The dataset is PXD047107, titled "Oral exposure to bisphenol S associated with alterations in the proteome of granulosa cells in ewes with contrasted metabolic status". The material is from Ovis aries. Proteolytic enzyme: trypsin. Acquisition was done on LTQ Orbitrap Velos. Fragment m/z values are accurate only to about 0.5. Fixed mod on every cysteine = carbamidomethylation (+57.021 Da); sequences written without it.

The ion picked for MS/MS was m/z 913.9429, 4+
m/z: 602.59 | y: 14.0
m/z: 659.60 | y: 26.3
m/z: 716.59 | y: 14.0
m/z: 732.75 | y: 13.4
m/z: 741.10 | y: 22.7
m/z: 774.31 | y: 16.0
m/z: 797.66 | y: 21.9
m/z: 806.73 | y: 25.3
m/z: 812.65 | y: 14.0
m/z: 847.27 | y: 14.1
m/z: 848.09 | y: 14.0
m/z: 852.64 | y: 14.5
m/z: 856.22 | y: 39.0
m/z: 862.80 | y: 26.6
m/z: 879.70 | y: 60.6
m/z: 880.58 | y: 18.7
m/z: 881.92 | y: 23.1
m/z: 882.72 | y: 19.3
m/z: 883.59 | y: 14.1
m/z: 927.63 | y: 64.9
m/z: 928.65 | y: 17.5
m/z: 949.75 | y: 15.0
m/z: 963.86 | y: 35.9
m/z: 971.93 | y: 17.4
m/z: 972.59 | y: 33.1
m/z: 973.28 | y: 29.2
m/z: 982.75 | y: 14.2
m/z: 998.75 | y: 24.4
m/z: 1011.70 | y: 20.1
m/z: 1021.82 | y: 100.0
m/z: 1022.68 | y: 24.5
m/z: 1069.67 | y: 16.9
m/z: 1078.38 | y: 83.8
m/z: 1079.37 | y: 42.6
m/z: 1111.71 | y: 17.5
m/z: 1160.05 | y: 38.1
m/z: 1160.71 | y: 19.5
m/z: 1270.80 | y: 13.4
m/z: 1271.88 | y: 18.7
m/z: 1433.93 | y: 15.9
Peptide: SLGPHSCSANGPGLYLVQGPNLYCYKDVEELSK
Conf.: probable, 90%
Formula: C160H246N42O52S2
Calculated monoisotopic mass: 3651.7338 Da
Error: +2.4 ppm
Intensity explained: 38%
Bonds covered: 7 of 32
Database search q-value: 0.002
Peak assignments: b16 2+ 806.73, b17 2+ 856.22, y22 3+ 862.80, y14 2+ 879.70, y16 2+ 971.93, y17 2+ 1021.82, y18 2+ 1078.38, y19 2+ 1160.05, y10 1270.80